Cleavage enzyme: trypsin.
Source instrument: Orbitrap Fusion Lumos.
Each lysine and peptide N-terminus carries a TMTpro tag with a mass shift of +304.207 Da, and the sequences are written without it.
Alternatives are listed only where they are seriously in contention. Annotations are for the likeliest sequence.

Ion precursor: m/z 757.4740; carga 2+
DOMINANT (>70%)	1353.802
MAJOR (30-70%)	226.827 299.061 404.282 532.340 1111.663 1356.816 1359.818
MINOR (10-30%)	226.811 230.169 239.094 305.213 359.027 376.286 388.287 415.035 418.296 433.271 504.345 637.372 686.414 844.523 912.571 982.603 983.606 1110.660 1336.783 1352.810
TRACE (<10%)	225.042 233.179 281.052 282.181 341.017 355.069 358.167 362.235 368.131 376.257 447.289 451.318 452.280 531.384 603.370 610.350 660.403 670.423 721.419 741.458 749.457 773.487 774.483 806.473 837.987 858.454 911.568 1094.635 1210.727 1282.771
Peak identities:
| m/z | ion |
|---|---|
| 670.423 | y6 |
| 741.458 | y7 +A |
| 911.568 | y9 +GL |
| 982.603 | y10 +A |
| 1110.660 | y11 +Q |
| 404.282 | b1 +V |
| 532.340 | b2 +Q |
| 603.370 | b3 +A |
| 660.403 | b4 +G |
| 773.487 | b5 +L |
| 844.523 | b6 +A |
| 376.286 | a1 |
| 504.345 | a2 |
| 282.181 | internal-LAP |
| 305.213 | intact tag |
| 983.606 | y10 iso1 |
Suggested sequence: VQAGLAPALITR
Posterior probability: 0.99
Calculated mass: 1512.9313 Da
Error: +1.4 ppm
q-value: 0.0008
Neutral mass: 1512.933 Da
Order not shown by the fragments: P7-R12